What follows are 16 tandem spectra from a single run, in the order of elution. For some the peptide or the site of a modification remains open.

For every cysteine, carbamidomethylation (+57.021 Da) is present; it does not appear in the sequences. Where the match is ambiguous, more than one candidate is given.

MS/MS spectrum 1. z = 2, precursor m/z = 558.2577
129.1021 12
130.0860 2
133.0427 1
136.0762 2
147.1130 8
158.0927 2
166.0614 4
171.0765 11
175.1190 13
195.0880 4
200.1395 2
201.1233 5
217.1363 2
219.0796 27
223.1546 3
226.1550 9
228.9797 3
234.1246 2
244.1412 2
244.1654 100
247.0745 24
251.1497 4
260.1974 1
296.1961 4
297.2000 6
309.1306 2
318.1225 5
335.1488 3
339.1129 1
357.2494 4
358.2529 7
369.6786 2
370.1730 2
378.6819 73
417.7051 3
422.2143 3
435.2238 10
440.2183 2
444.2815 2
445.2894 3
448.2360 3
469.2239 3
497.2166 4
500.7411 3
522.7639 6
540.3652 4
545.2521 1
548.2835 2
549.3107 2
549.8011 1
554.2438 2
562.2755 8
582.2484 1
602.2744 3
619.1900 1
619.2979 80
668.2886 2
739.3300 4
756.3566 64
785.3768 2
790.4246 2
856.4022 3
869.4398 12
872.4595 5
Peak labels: 175.1190 y1; 335.1488 y2; 448.2360 y3; 562.2755 y4; 619.2979 y5; 756.3566 y6; 378.6819 y6^2; 869.4398 y7; 435.2238 y7^2; 500.7411 y8^2; 247.0745 b2; 497.2166 b4; 554.2438 b5; 158.0927 y1-NH3; 318.1225 y2-NH3; 545.2521 y4-NH3; 602.2744 y5-NH3; 739.3300 y6-NH3; 370.1730 y6-NH3^2; 219.0796 a2; 469.2239 a4; 195.0880 internal-HG; 223.1546 internal-IH-CO; 251.1497 internal-IH; 309.1306 internal-HGN; 422.2143 internal-IHGN; 133.0427 C(cam) immonium
Ranked matches:
- DMIHGNICR 99%
Molecular formula: C44H74N16O14S2 | Monoisotopic mass: 1114.5012 Da

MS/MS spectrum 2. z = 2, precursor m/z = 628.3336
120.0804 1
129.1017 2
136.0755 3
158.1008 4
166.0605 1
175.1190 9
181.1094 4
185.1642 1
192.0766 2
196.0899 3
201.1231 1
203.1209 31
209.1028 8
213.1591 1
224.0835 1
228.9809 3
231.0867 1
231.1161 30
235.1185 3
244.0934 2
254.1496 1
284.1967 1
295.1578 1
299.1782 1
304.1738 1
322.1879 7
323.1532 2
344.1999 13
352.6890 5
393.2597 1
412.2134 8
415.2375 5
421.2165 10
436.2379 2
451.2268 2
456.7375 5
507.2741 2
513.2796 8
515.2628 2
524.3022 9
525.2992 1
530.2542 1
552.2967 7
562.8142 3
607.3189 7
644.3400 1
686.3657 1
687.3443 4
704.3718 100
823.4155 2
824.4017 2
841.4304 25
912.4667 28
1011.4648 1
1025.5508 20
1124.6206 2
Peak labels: 175.1190 y1; 451.2268 y3; 607.3189 y5; 704.3718 y6; 352.6890 y6^2; 841.4304 y7; 421.2165 y7^2; 912.4667 y8; 456.7375 y8^2; 1025.5508 y9; 513.2796 y9^2; 1124.6206 y10; 562.8142 y10^2; 231.1161 b2; 344.1999 b3; 415.2375 b4; 552.2967 b5; 295.1578 y5-H2O^2; 686.3657 y6-H2O; 687.3443 y6-NH3; 823.4155 y7-H2O; 824.4017 y7-NH3; 412.2134 y7-H2O^2; 203.1209 a2; 524.3022 a5; 181.1094 internal-AH-CO; 185.1642 internal-VI-CO; 209.1028 internal-AH; 213.1591 internal-VI; 235.1185 internal-HP; 254.1496 internal-PGV; 284.1967 internal-VIA; 322.1879 internal-IAH; 120.0804 F immonium
Ranked matches:
- MVIAHPGVFER 98%
Molecular formula: C57H90N16O14S | Monoisotopic mass: 1254.6543 Da

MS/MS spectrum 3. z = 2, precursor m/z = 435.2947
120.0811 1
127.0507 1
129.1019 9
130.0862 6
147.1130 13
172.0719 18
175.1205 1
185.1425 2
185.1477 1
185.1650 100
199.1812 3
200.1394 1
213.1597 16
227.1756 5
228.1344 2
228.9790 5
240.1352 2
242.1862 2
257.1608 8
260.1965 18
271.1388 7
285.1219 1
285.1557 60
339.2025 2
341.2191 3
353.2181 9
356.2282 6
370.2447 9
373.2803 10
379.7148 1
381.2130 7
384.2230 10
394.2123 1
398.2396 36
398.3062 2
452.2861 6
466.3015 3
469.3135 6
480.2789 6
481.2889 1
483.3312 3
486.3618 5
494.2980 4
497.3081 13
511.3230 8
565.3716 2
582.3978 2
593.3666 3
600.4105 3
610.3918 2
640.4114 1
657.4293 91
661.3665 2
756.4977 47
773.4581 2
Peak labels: 147.1130 y1; 260.1965 y2; 373.2803 y3; 486.3618 y4; 600.4105 y5; 657.4293 y6; 756.4977 y7; 213.1597 b2; 384.2230 b4; 497.3081 b5; 610.3918 b6; 129.1019 y1-H2O; 130.0862 y1-NH3; 480.2789 b5-NH3; 593.3666 b6-NH3; 185.1650 a2; 242.1862 a3; 356.2282 a4; 469.3135 a5; 582.3978 a6; 172.0719 internal-GN; 199.1812 internal-LL-CO; 200.1394 internal-NL-CO; 227.1756 internal-LL; 228.1344 internal-NL; 271.1388 internal-VGN; 285.1557 internal-GNL; 341.2191 internal-NLL; 398.2396 internal-GNLL
Ranked matches:
- IVGNLLIK 99%
Molecular formula: C41H76N10O10 | Monoisotopic mass: 868.5746 Da

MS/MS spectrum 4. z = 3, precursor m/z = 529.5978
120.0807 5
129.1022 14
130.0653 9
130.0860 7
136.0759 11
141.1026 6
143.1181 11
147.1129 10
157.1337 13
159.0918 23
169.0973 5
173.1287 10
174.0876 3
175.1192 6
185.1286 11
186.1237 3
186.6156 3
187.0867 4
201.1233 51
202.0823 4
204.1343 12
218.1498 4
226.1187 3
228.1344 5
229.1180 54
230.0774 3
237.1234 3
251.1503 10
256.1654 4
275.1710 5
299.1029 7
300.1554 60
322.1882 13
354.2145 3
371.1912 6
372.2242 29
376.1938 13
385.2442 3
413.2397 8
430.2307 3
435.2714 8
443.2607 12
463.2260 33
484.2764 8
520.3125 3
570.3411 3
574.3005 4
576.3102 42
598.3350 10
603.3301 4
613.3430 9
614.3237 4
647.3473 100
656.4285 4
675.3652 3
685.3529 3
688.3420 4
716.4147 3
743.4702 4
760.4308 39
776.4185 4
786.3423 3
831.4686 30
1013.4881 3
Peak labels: 147.1129 y1; 204.1343 y2; 275.1710 y3; 372.2242 y4; 186.6156 y4^2; 443.2607 y5; 574.3005 y6; 688.3420 y7; 251.1503 b2; 322.1882 b3; 435.2714 b4; 598.3350 b5; 1013.4881 b8; 129.1022 y1-H2O; 130.0860 y1-NH3; 186.1237 y2-H2O; 354.2145 y4-H2O; 786.3423 y8-NH3; 570.3411 a5; 226.1187 internal-PAG; 136.0759 Y immonium; 159.0918 W immonium
Ranked matches:
- LHALYWDNMAPAGK 99%
Molecular formula: C73H107N19O19S | Monoisotopic mass: 1585.7711 Da

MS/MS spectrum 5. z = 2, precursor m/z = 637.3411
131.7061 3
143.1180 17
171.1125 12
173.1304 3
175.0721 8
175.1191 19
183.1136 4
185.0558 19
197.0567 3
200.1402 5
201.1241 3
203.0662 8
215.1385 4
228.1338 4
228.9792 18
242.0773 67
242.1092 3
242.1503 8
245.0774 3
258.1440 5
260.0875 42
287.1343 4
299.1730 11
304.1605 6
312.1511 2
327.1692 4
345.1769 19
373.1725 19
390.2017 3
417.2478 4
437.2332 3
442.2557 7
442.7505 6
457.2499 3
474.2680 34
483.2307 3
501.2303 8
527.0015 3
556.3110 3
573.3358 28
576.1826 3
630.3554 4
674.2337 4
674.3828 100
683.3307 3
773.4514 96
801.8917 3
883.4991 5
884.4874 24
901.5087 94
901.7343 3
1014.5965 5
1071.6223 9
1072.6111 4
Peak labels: 175.1191 y1; 304.1605 y2; 417.2478 y3; 474.2680 y4; 573.3358 y5; 674.3828 y6; 773.4514 y7; 901.5087 y8; 1014.5965 y9; 1071.6223 y10; 203.0662 b2; 260.0875 b3; 373.1725 b4; 501.2303 b5; 287.1343 y2-NH3; 556.3110 y5-NH3; 883.4991 y8-H2O; 884.4874 y8-NH3; 442.2557 y8-H2O^2; 442.7505 y8-NH3^2; 185.0558 b2-H2O; 242.0773 b3-H2O; 683.3307 b7-H2O; 175.0721 a2; 345.1769 a4; 143.1180 internal-GL-CO; 171.1125 internal-GL; 173.1304 internal-VT-CO; 183.1136 internal-VT-H2O; 200.1402 internal-QV-CO; 201.1241 internal-VT; 228.1338 internal-QV; 242.1503 internal-LQ; 258.1440 internal-SGL; 299.1730 internal-GLQ
Ranked matches:
- DSGLQVTVGLER 99%
Molecular formula: C53H92N16O20 | Monoisotopic mass: 1272.6674 Da

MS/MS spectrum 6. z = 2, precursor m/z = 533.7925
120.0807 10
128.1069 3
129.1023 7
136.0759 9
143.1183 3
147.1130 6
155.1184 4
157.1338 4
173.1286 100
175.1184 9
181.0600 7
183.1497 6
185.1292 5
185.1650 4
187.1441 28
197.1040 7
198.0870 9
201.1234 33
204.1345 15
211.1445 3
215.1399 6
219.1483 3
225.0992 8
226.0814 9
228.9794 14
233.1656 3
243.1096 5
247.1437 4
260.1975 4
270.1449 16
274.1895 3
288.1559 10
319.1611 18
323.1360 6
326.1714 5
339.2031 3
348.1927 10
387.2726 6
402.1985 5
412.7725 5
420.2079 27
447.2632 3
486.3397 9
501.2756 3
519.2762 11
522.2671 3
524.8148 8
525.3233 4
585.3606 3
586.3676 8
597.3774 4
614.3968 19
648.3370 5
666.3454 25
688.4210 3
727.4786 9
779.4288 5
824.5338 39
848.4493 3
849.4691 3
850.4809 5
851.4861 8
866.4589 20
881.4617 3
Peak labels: 147.1130 y1; 204.1345 y2; 319.1611 y3; 420.2079 y4; 519.2762 y5; 666.3454 y6; 779.4288 y7; 866.4589 y8; 201.1234 b2; 288.1559 b3; 129.1023 y1-H2O; 402.1985 y4-H2O; 648.3370 y6-H2O; 848.4493 y8-H2O; 270.1449 b3-H2O; 173.1286 a2; 219.1483 internal-FV-CO; 247.1437 internal-FV; 348.1927 internal-SIF; 447.2632 internal-SIFV; 120.0807 F immonium
Ranked matches:
- SLSIFVTDGK 99%
Molecular formula: C48H79N11O16 | Monoisotopic mass: 1065.5706 Da

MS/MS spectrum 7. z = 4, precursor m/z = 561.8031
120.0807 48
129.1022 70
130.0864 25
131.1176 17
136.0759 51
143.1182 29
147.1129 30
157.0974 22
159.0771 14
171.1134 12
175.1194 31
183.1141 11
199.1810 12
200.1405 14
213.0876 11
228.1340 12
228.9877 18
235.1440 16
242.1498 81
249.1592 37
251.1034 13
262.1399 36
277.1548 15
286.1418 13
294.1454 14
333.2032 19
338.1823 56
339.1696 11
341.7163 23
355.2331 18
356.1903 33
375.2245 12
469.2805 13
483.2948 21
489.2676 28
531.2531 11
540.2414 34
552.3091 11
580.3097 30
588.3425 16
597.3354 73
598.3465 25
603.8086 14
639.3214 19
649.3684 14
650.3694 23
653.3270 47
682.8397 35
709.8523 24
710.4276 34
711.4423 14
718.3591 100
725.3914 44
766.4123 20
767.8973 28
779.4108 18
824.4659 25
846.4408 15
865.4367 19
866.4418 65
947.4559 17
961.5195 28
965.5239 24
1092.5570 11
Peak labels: 147.1129 y1; 262.1399 y2; 375.2245 y3; 489.2676 y4; 588.3425 y5; 725.3914 y6; 824.4659 y7; 961.5195 y8; 1092.5570 y9; 603.8086 y10^2; 639.3214 y11^2; 682.8397 y12^2; 718.3591 y13^2; 767.8973 y14^2; 242.1498 b2; 355.2331 b3; 483.2948 b4; 597.3354 b5; 710.4276 b6; 129.1022 y1-H2O; 130.0864 y1-NH3; 709.8523 y13-NH3^2; 580.3097 b5-NH3; 143.1182 internal-VA-CO; 159.0771 internal-AS; 171.1134 internal-VA; 200.1405 internal-NI-CO; 228.1340 internal-NI; 356.1903 internal-IQN; 469.2805 internal-IQNI
Ranked matches:
- IQIQNIVASANMHVHVNLDK 99%
Molecular formula: C97H162N30O29S | Monoisotopic mass: 2243.1845 Da

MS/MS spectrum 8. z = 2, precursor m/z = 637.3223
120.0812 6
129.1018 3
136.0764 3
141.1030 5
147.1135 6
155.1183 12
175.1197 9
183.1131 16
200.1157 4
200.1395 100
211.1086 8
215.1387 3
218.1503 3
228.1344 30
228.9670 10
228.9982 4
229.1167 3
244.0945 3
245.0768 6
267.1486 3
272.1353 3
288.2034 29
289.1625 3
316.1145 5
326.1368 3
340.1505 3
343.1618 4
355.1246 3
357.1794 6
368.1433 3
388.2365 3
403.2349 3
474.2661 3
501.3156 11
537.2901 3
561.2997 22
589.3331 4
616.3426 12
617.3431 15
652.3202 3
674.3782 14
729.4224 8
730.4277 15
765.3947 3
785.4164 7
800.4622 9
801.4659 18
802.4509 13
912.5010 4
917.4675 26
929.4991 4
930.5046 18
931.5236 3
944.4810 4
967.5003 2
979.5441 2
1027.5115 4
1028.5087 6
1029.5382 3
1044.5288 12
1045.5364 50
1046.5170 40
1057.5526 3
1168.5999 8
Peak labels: 175.1197 y1; 288.2034 y2; 403.2349 y3; 474.2661 y4; 561.2997 y5; 674.3782 y6; 802.4509 y7; 917.4675 y8; 1046.5170 y9; 228.1344 b2; 357.1794 b3; 785.4164 y7-NH3; 1028.5087 y9-H2O; 211.1086 b2-NH3; 340.1505 b3-NH3; 200.1395 a2; 229.1167 internal-DL; 244.0945 internal-DQ; 245.0768 internal-ED
Ranked matches:
- NLEDQISADLR 99%
Molecular formula: C52H88N16O21 | Monoisotopic mass: 1272.6310 Da

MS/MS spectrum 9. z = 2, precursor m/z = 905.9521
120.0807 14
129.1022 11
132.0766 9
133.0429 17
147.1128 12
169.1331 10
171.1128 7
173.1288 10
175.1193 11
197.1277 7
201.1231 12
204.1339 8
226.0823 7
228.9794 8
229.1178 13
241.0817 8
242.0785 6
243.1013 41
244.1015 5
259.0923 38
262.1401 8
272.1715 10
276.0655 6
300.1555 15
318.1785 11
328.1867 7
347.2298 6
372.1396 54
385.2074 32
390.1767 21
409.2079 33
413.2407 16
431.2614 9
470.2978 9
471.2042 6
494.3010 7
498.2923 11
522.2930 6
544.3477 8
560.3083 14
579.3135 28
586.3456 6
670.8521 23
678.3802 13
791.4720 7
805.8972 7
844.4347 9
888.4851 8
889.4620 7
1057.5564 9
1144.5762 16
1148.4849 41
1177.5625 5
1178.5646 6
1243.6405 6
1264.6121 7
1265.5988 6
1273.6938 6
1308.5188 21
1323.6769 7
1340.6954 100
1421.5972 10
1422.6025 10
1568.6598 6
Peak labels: 175.1193 y1; 272.1715 y2; 586.3456 y4; 844.4347 y6; 1144.5762 y9; 1243.6405 y10; 1340.6954 y11; 670.8521 y11^2; 243.1013 b2; 372.1396 b3; 471.2042 b4; 1323.6769 y11-NH3
Ranked matches:
- [Acetyl]-AEEVPVSNVEEWKPR 99%
Molecular formula: C80H123N21O27 | Monoisotopic mass: 1809.8897 Da

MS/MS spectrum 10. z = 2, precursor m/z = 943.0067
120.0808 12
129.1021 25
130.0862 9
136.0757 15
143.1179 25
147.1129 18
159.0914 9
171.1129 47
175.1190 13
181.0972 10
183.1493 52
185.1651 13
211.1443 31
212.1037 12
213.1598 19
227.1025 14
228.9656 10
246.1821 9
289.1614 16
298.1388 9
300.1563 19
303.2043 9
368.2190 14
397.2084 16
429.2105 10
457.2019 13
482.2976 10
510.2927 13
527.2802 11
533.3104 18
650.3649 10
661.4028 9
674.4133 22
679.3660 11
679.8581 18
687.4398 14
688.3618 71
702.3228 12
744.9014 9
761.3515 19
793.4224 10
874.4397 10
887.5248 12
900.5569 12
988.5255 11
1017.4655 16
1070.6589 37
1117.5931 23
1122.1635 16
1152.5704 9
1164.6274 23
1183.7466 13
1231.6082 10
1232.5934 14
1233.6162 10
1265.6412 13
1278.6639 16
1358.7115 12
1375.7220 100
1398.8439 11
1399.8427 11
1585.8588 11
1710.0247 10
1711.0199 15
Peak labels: 147.1129 y1; 246.1821 y2; 674.4133 y6; 887.5248 y8; 1164.6274 y11; 1278.6639 y12; 1375.7220 y13; 688.3618 y13^2; 744.9014 y14^2; 1585.8588 y15; 793.4224 y15^2; 171.1129 b2; 300.1563 b3; 397.2084 b4; 510.2927 b5; 129.1021 y1-H2O; 130.0862 y1-NH3; 1358.7115 y13-NH3; 679.3660 y13-H2O^2; 679.8581 y13-NH3^2; 143.1179 a2; 482.2976 a5; 183.1493 internal-PL-CO; 185.1651 internal-LV-CO; 211.1443 internal-PL; 212.1037 internal-PN; 213.1598 internal-LV; 227.1025 internal-EP; 298.1388 internal-AEP; 136.0757 Y immonium
Ranked matches:
- VAEPLPNGGYNVSLDLVK 99%
Molecular formula: C85H137N21O27 | Monoisotopic mass: 1883.9993 Da

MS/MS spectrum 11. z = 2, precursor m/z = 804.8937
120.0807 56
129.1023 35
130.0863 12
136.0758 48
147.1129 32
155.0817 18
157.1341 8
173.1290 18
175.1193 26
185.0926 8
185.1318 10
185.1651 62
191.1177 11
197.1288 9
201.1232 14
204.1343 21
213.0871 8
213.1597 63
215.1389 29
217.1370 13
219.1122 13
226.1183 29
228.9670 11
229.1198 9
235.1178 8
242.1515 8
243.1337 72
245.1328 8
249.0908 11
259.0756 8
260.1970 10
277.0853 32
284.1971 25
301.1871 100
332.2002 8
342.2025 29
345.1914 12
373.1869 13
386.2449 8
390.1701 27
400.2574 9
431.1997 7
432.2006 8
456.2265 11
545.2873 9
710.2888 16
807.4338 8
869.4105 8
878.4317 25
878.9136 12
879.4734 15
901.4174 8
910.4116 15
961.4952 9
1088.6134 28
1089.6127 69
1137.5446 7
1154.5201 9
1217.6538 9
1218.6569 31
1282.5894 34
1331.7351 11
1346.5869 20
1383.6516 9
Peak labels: 147.1129 y1; 204.1343 y2; 301.1871 y3; 400.2574 y4; 243.1337 b2; 342.2025 b3; 129.1023 y1-H2O; 130.0863 y1-NH3; 215.1389 a2; 136.0758 Y immonium
Ranked matches:
- IEVLEEM[Oxidation]EGYVPGK 98%
Molecular formula: C71H113N15O25S | Monoisotopic mass: 1607.7753 Da

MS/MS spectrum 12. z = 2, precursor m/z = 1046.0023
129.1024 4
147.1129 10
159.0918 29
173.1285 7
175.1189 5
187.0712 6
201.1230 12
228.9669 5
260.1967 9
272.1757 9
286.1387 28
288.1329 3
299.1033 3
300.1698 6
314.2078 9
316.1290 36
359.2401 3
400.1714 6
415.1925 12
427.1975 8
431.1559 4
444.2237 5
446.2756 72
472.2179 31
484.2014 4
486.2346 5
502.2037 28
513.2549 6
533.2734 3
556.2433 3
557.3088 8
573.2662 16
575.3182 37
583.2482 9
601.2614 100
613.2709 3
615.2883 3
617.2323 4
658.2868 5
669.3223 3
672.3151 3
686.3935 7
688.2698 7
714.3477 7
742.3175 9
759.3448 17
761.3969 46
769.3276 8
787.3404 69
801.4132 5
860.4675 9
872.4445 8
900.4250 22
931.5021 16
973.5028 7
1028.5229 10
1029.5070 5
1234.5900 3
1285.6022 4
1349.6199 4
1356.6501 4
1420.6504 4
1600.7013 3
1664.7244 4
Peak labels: 175.1189 y1; 359.2401 y3; 686.3935 y6; 801.4132 y7; 872.4445 y8; 973.5028 y9; 1234.5900 y11; 1349.6199 y12; 1420.6504 y13; 1664.7244 y15; 201.1230 b2; 314.2078 b3; 1356.6501 y13-CH4SO; 173.1285 a2
Ranked matches:
- TVLLDEADNM[Oxidation]TADAQQALR 90%
Molecular formula: C85H143N25O34S | Monoisotopic mass: 2089.9950 Da

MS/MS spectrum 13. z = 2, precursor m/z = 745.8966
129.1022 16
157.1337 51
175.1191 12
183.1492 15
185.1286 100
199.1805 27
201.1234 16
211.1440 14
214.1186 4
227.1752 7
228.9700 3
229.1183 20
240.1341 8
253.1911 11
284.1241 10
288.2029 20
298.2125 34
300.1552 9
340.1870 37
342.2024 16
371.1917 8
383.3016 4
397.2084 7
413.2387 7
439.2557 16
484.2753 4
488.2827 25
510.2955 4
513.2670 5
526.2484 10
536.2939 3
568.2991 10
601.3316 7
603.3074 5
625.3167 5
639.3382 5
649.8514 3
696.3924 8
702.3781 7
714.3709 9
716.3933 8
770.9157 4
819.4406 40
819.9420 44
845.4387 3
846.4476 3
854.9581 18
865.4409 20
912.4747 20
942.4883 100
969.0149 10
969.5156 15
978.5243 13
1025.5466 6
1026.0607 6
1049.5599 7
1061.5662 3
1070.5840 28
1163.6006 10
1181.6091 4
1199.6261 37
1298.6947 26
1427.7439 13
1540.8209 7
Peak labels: 175.1191 y1; 601.3316 y5; 702.3781 y6; 865.4409 y7; 978.5243 y8; 1049.5599 y9; 1163.6006 y10; 229.1183 b2; 513.2670 b5; 201.1234 a2
Ranked matches:
- DIVNALYTPLSER 90%
Molecular formula: C66H107N17O22 | Monoisotopic mass: 1489.7777 Da
Apparently also in the isolation window: IALIDAPLEVEKPELDAEIR, charge 3, m/z 745.41; its peaks: 185.1286 b2; 288.2029 y2; 298.2125 b3; 488.2827 y4; 603.3074 y5; 716.3933 y6; 845.4387 y7; 942.4883 y8; 1070.5840 y9; 1199.6261 y10; 1298.6947 y11; 1427.7439 y12; 1540.8209 y13

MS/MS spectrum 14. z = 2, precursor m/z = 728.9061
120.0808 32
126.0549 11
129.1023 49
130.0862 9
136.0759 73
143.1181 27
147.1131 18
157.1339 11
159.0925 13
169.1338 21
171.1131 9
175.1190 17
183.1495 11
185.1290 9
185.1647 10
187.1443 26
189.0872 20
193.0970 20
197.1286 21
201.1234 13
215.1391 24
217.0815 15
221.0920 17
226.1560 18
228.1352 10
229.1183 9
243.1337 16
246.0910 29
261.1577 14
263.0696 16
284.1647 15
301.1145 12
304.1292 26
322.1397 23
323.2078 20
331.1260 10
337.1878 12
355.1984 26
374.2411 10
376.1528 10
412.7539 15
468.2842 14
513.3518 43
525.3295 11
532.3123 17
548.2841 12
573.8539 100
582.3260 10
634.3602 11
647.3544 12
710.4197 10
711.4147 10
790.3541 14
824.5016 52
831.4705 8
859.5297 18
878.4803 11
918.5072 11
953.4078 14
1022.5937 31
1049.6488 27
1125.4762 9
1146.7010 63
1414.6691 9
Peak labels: 147.1131 y1; 859.5297 y8; 1022.5937 y9; 221.0920 b2; 322.1397 b3; 129.1023 y1-H2O; 130.0862 y1-NH3; 304.1292 b3-H2O; 193.0970 a2; 136.0759 Y immonium
Ranked matches:
- GYTIYSLTNLALK 90%
Molecular formula: C68H109N15O20 | Monoisotopic mass: 1455.7973 Da

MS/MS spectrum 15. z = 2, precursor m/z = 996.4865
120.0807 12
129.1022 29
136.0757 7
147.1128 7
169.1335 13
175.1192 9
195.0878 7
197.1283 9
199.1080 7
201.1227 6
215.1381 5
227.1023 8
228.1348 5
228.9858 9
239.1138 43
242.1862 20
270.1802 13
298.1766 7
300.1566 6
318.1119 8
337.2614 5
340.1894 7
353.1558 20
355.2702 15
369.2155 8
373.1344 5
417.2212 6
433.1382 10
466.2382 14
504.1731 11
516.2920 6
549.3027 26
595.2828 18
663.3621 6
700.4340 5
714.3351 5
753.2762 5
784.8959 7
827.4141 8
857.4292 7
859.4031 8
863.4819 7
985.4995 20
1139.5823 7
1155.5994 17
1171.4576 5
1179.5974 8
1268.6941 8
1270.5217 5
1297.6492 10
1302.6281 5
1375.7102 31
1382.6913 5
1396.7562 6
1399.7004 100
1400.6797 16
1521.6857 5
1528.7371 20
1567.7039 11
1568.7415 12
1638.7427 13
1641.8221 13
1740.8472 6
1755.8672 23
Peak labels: 147.1128 y1; 549.3027 y5; 1179.5974 y11; 1375.7102 y13; 318.1119 b3; 433.1382 b4; 504.1731 b5; 129.1022 y1-H2O; 120.0807 F immonium
Ranked matches:
- ADMDALPVTEETGLPFASK 90%
Molecular formula: C87H138N20O31S | Monoisotopic mass: 1990.9558 Da

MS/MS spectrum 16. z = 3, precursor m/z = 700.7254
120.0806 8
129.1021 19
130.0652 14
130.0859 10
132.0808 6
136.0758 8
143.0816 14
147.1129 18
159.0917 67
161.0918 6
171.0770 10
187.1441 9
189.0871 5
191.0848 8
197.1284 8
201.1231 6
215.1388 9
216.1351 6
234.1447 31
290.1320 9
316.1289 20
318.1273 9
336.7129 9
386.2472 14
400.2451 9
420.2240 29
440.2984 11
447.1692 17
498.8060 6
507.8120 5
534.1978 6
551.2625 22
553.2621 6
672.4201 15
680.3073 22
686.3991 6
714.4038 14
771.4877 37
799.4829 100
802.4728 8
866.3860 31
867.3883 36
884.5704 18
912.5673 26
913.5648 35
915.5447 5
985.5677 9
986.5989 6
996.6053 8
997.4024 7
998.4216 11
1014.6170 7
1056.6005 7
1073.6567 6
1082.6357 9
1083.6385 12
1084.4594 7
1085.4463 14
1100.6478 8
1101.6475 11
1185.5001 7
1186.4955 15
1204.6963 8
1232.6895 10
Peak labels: 147.1129 y1; 714.4038 y6; 985.5677 y9; 1056.6005 y10; 129.1021 y1-H2O; 130.0859 y1-NH3
Ranked matches:
- GKEVTLTIAMAAISPLIEDK 60%

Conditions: Experimental condition: organism: Metallosphaera javensis; material: whole cells; treatment: none (host monoculture). Digest: trypsin. Measured on Orbitrap Exploris 480 (HCD).